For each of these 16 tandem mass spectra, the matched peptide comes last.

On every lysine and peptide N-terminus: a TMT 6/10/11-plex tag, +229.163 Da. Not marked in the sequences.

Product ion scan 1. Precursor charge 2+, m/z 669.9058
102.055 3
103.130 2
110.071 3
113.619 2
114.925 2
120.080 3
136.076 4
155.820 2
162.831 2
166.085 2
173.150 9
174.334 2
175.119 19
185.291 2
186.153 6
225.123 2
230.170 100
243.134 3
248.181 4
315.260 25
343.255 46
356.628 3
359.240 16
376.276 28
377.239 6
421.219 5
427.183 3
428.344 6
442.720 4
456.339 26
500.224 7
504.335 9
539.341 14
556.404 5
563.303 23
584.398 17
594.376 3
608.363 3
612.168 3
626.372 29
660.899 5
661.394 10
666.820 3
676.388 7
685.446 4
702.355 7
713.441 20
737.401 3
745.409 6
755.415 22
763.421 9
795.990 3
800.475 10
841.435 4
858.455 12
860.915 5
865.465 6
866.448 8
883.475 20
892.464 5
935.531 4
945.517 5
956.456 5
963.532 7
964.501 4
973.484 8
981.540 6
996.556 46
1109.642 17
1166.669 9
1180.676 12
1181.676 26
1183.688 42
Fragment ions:
376.276 y1 +K
539.341 y2 +Y
626.372 y3 +S
755.415 y4 +E
883.475 y5 +Q
996.556 y6 +L
343.255 b1 +L
456.339 b2 +L
584.398 b3 +Q
713.441 b4 +E
800.475 b5 +S
963.532 b6 +Y
608.363 y3-H2O
737.401 y4-H2O
865.465 y5-H2O
866.448 y5-NH3
315.260 a1
428.344 a2
556.404 a3
685.446 a4
660.899 precursor-H2O²⁺
661.394 precursor-NH3²⁺
102.055 imm. E
136.076 imm. Y
230.170 intact tag
Match: LLQESYK (firm, 99%)
Formula: C56[13C]8H105N11[15N]2O17
Explained intensity: 57%

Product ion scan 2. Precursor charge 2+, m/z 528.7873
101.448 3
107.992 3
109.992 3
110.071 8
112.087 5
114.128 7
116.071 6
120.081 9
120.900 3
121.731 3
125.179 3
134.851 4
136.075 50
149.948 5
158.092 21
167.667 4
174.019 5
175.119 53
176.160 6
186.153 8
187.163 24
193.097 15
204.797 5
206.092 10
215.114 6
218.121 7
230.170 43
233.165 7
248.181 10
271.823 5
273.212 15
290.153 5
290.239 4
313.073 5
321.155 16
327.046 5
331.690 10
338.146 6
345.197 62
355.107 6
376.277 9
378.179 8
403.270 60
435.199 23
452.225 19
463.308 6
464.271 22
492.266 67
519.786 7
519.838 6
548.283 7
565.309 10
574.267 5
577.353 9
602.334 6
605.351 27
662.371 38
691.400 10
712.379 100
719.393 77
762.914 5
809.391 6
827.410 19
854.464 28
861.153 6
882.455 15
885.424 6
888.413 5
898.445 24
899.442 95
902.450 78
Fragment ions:
175.119 y1 +R
452.225 y4 +GGY
565.309 y5 +I
712.379 y6 +F
345.197 b1 +D
492.266 b2 +F
605.351 b3 +I
662.371 b4 +G
719.393 b5 +G
882.455 b6 +Y
158.092 y1-NH3
321.155 y2-NH3
378.179 y3-NH3
435.199 y4-NH3
548.283 y5-NH3
464.271 a2
577.353 a3
691.400 a5
854.464 a6
519.786 precursor-H2O²⁺
112.087 imm. R-NH3
120.081 imm. F
136.075 imm. Y
230.170 intact tag
Match: DFIGGYR (firm, 99%)
Formula: C46[13C]4H74N11[15N]O13
Explained intensity: 57%

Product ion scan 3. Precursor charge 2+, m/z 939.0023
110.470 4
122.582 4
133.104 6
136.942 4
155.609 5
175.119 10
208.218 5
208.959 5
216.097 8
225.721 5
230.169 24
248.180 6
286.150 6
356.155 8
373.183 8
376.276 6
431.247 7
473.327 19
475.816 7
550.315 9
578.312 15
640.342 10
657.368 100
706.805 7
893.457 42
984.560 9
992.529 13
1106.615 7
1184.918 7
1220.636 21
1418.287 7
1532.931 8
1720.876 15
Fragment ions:
175.119 y1 +R
657.368 y6
984.560 y9 +VLD
431.247 b3 +GSG
578.312 b4 +F
893.457 b7 +SLD
992.529 b8 +V
1220.636 b10 +LD
286.150 y2-NH3
373.183 y3-NH3
640.342 y6-NH3
550.315 a4
216.097 internal SQ
230.169 intact tag
Match: GSGFSLDVLDGPISQR (good, 90%)
Formula: C79[13C]4H134N21[15N]O27
Explained intensity: 67%

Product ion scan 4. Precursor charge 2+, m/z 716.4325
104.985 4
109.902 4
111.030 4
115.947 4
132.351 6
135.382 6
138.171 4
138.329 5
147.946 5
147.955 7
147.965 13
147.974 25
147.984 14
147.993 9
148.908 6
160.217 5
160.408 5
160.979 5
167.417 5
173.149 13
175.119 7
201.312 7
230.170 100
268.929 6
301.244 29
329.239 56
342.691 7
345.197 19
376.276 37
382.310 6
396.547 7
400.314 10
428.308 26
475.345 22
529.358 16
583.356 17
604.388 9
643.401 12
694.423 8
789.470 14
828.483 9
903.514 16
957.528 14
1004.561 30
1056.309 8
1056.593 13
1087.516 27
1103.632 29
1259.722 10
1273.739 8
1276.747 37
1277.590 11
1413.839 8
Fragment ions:
376.276 y1 +K
475.345 y2 +V
604.388 y3 +E
789.470 y5 +GQ
903.514 y6 +N
1004.561 y7 +T
1103.632 y8 +V
329.239 b1 +V
428.308 b2 +V
529.358 b3 +T
643.401 b4 +N
828.483 b6 +GQ
957.528 b7 +E
1056.593 b8 +V
301.244 a1
400.314 a2
230.170 intact tag
Match: VVTNGQEVK (firm, 99%)
Formula: C57[13C]8H112N14[15N]2O19
Explained intensity: 56%

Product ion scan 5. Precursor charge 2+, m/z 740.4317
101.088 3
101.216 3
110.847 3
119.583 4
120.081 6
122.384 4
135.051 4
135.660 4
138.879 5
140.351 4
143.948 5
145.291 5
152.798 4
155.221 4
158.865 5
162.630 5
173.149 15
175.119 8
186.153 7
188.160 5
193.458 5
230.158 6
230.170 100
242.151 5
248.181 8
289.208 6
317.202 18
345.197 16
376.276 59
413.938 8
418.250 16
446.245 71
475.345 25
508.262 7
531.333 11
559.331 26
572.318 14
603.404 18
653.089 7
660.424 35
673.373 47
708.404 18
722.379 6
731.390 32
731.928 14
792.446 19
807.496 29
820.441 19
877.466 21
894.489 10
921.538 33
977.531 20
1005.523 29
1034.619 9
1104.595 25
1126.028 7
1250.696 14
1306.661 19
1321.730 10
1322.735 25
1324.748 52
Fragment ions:
376.276 y1 +K
475.345 y2 +V
603.404 y3 +Q
660.424 y4 +G
807.496 y5 +F
921.538 y6 +N
1034.619 y7 +I
317.202 b1 +S
446.245 b2 +E
559.331 b3 +I
673.373 b4 +N
820.441 b5 +F
877.466 b6 +G
1005.523 b7 +Q
1104.595 b8 +V
289.208 a1
418.250 a2
531.333 a3
792.446 a5
977.531 a7
120.081 imm. F
230.170 intact tag
Match: SEINFGQVK (firm, 99%)
Formula: C61[13C]8H112N14[15N]2O19
Explained intensity: 63%

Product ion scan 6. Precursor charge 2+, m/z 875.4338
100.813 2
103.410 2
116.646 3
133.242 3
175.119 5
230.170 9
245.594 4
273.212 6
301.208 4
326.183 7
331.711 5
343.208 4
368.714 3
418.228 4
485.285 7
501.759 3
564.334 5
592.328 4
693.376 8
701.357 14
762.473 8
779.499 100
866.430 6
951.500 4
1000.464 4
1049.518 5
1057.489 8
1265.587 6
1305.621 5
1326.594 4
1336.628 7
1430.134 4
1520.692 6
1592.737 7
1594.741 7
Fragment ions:
175.119 y1 +R
343.208 y3 +PA
485.285 y5 +AA
701.357 y7 +SE
1000.464 y10 +PSD
1057.489 y11 +G
1305.621 y13 +FT
301.208 b1 +A
592.328 b4 +GSF
693.376 b5 +T
1049.518 b9
1265.587 b11 +SE
1336.628 b12 +A
326.183 y3-NH3
273.212 a1
564.334 a4
866.430 precursor-H2O²⁺
230.170 intact tag
Match: AGSFTGPSDSEAAPAR (firm, 99%)
Formula: C71[13C]4H117N20[15N]O27
Explained intensity: 41%

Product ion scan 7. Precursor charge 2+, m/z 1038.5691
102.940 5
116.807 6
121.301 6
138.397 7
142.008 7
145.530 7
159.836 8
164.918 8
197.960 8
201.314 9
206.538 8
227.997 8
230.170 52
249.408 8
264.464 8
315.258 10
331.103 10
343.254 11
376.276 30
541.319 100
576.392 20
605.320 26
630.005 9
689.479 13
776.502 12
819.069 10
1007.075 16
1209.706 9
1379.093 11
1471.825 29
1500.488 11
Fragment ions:
376.276 y1 +K
576.392 y3 +SI
689.479 y4 +L
776.502 y5 +S
1471.825 y12
343.254 b1 +L
605.320 b3 +M(ox)D
541.319 b3-CH4SO
315.258 a1
230.170 intact tag
Match: LM(ox)DPPSDEAVSLSIK (good, 90%)
Formula: C85[13C]8H156N18[15N]2O30S
Explained intensity: 63%

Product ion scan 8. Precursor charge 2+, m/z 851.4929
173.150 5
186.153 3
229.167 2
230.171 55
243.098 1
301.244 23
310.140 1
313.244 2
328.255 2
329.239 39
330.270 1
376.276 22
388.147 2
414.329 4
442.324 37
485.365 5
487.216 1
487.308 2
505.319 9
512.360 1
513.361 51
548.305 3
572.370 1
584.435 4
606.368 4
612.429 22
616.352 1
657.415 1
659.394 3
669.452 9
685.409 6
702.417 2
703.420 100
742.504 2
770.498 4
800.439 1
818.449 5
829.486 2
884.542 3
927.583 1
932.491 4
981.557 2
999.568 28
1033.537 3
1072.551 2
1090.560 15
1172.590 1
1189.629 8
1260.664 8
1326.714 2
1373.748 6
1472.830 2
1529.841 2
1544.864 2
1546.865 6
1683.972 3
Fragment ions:
376.276 y1 +K
505.319 y2 +E
606.368 y3 +T
703.420 y4 +P
818.449 y5 +D
932.491 y6 +N
1033.537 y7 +T
1090.560 y8 +G
1189.629 y9 +V
1260.664 y10 +A
1373.748 y11 +L
329.239 b1 +V
442.324 b2 +L
513.361 b3 +A
612.429 b4 +V
669.452 b5 +G
770.498 b6 +T
884.542 b7 +N
999.568 b8 +D
1326.714 b11 +PTE
487.308 y2-H2O
685.409 y4-H2O
800.439 y5-H2O
1072.551 y8-H2O
981.557 b8-H2O
301.244 a1
414.329 a2
485.365 a3
584.435 a4
742.504 a6
388.147 internal GTND
230.171 intact tag
Match: VLAVGTNDPTEK (firm, 99%)
Formula: C69[13C]8H130N16[15N]2O24
Explained intensity: 91%

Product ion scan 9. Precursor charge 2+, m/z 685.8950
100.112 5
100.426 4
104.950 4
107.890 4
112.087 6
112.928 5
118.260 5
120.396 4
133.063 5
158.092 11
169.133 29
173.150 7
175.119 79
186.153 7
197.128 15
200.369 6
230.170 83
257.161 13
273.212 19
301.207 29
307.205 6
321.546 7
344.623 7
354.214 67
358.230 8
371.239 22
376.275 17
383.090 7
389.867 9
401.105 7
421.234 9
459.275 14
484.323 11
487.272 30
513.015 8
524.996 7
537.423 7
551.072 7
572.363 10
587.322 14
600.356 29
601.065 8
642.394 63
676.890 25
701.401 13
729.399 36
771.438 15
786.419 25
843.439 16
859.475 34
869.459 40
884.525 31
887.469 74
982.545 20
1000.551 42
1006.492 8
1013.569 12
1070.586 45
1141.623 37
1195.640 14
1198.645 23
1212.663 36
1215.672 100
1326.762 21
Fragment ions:
175.119 y1 +R
371.239 y3 +PV
484.323 y4 +L
642.394 y6 +GT
771.438 y7 +E
884.525 y8 +L
1013.569 y9 +E
1070.586 y10 +G
301.207 b1 +A
358.230 b2 +G
487.272 b3 +E
600.356 b4 +L
729.399 b5 +E
786.419 b6 +G
887.469 b7 +T
1000.551 b8 +L
158.092 y1-NH3
257.161 y2-NH3
354.214 y3-NH3
869.459 b7-H2O
982.545 b8-H2O
273.212 a1
459.275 a3
572.363 a4
701.401 a5
859.475 a7
676.890 precursor-H2O²⁺
169.133 internal PV-CO
197.128 internal PV
112.087 imm. R-NH3
230.170 intact tag
Match: AGELEGTLPVR (firm, 99%)
Formula: C57[13C]4H104N15[15N]O19
Explained intensity: 69%

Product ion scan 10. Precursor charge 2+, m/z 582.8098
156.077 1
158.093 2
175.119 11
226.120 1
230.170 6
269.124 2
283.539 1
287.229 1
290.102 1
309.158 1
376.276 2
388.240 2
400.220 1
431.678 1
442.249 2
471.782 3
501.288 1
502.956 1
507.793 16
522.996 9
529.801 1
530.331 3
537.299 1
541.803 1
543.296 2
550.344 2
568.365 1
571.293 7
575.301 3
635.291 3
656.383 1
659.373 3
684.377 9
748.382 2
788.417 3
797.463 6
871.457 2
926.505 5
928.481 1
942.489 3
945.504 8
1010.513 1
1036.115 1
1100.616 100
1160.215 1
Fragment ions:
175.119 y1 +R
530.331 y4 +ILE
659.373 y5 +E
788.417 y6 +E
635.291 b3 +M(ox)EE
748.382 b4 +I
158.093 y1-NH3
400.220 y3-NH3
442.249 b2-CH4SO
571.293 b3-CH4SO
684.377 b4-CH4SO
797.463 b5-CH4SO
926.505 b6-CH4SO
230.170 intact tag
Match: M(ox)EEILER (good, 90%)
Formula: C46[13C]4H86N11[15N]O17S
Explained intensity: 26%

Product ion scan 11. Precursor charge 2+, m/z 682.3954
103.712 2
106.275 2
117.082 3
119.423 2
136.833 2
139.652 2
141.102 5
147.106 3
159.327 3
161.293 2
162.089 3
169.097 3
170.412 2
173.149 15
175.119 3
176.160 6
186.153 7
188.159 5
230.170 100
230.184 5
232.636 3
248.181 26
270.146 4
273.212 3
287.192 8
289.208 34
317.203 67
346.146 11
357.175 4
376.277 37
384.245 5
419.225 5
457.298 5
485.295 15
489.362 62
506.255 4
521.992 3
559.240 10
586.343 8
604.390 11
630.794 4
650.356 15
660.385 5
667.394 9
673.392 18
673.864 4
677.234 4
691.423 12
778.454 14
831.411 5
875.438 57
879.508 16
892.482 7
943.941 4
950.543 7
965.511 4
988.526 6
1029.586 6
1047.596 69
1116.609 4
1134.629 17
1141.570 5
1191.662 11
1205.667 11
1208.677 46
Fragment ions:
376.277 y1 +K
489.362 y2 +I
604.390 y3 +D
691.423 y4 +S
778.454 y5 +S
879.508 y6 +T
950.543 y7 +A
1047.596 y8 +P
317.203 b1 +S
485.295 b3 +PA
586.343 b4 +T
875.438 b7 +SSD
988.526 b8 +I
1029.586 y8-H2O
289.208 a1
457.298 a3
673.392 precursor-H2O²⁺
141.102 internal PA-CO
169.097 internal PA
270.146 internal PAT
559.240 internal PATSSD
230.170 intact tag
Match: SPATSSDIK (firm, 99%)
Formula: C53[13C]8H104N12[15N]2O20
Explained intensity: 66%

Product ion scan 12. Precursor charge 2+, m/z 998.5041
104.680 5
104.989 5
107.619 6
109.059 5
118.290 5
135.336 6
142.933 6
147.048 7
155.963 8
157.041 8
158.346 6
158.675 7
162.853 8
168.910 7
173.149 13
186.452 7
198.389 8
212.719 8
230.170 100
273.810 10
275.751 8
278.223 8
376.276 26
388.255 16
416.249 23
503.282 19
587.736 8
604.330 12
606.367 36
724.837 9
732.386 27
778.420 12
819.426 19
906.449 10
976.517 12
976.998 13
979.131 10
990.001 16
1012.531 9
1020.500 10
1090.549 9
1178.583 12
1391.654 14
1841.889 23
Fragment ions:
376.276 y1 +K
606.367 y3 +TE
778.420 y5 +GD
976.517 y7 +PT
1090.549 y9 +GG
416.249 b1 +W
503.282 b2 +S
604.330 b3 +T
732.386 b4 +Q
819.426 b5 +S
906.449 b6 +S
1020.500 b8 +GG
388.255 a1
990.001 precursor-NH3²⁺
230.170 intact tag
Match: WSTQSSGGPTGDTEK (firm, 99%)
Formula: C79[13C]8H136N20[15N]2O31
Explained intensity: 58%

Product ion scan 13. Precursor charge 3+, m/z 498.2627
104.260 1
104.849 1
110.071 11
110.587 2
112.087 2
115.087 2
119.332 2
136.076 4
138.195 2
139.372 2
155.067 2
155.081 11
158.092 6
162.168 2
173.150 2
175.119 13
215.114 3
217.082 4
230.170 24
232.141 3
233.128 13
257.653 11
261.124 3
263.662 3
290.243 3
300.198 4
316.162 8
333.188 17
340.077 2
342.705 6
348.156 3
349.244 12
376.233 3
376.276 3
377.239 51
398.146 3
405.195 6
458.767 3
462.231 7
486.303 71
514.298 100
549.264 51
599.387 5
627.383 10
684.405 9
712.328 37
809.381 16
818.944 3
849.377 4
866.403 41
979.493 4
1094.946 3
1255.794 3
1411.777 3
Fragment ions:
175.119 y1 +R
232.141 y2 +G
333.188 y3 +T
462.231 y4 +E
549.264 y5 +S
712.328 y6 +Y
809.381 y7 +P
405.195 y7²⁺
866.403 y8 +G
979.493 y9 +I
377.239 b1 +F
514.298 b2 +H
257.653 b2²⁺
627.383 b3 +I
684.405 b4 +G
342.705 b4²⁺
158.092 y1-NH3
215.114 y2-NH3
316.162 y3-NH3
348.156 y6-NH3²⁺
849.377 y8-NH3
349.244 a1
486.303 a2
599.387 a3
155.081 internal GP
217.082 internal SE
233.128 internal PY-CO
261.124 internal PY
110.071 imm. H
112.087 imm. R-NH3
136.076 imm. Y
230.170 intact tag
Match: FHIGPYSETGR (firm, 99%)
Formula: C65[13C]4H102N17[15N]O19
Explained intensity: 91%

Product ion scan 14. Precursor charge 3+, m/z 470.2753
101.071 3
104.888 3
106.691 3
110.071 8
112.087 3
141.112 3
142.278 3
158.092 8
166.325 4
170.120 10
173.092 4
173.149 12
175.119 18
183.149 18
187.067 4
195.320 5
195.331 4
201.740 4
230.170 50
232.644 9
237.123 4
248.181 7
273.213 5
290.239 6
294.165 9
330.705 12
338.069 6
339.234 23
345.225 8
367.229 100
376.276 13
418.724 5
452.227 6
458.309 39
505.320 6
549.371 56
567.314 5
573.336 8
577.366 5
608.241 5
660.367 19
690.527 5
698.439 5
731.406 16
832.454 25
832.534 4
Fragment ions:
175.119 y1 +R
345.225 y3 +GL
458.309 y4 +L
573.336 y5 +D
660.367 y6 +S
731.406 y7 +A
832.454 y8 +T
367.229 b1 +H
232.644 b2²⁺ +P
577.366 b3 +L
158.092 y1-NH3
330.705 b4-H2O²⁺
339.234 a1
549.371 a3
173.092 internal TA
110.071 imm. H
112.087 imm. R-NH3
230.170 intact tag
Match: HPLTASDLGLR (firm, 99%)
Formula: C59[13C]4H106N17[15N]O18
Explained intensity: 71%

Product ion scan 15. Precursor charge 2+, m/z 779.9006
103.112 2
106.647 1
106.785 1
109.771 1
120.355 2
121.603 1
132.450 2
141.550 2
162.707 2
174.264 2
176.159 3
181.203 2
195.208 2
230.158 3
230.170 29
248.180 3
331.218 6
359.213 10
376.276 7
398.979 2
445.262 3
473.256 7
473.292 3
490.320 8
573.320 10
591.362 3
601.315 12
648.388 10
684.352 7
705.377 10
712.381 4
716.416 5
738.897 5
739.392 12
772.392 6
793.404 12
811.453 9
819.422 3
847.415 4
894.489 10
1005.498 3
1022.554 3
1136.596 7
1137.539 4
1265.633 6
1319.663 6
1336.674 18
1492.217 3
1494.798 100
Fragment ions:
376.276 y1 +K
490.320 y2 +N
591.362 y3 +T
648.388 y4 +G
811.453 y5 +Y
359.213 b1 +E
473.256 b2 +N
601.315 b3 +Q
473.292 y2-NH3
894.489 y6-CH4SO
1022.554 y7-CH4SO
1136.596 y8-CH4SO
684.352 b4-CH4SO
847.415 b5-CH4SO
331.218 a1
445.262 a2
573.320 a3
230.170 intact tag
Match: ENQM(ox)YGTNK (firm, 99%)
Formula: C60[13C]8H109N15[15N]2O22S
Explained intensity: 39%

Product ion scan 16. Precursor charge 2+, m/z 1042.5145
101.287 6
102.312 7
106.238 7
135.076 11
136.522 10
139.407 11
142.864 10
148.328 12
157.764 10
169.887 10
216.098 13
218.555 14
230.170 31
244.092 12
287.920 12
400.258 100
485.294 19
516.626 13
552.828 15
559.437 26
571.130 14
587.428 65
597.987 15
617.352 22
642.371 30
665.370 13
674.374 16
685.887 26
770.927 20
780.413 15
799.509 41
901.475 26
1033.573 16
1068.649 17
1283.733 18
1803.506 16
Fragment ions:
587.428 b1 +K
799.509 b3 +PD
1033.573 b5 +SM(ox)
617.352 b7²⁺ +VT
674.374 b8²⁺ +N
1068.649 b6-CH4SO
1283.733 b8-CH4SO
665.370 b8-H2O²⁺
559.437 a1
230.170 intact tag
Match: KPDSM(ox)VTNSSTENEA (good, 90%)
Formula: C79[13C]8H144N20[15N]2O34S
Explained intensity: 37%

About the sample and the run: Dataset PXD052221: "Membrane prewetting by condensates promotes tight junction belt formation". Source organism: Canis lupus familiaris. Cleaved with trypsin. The mass spectrometer was Orbitrap Fusion Lumos.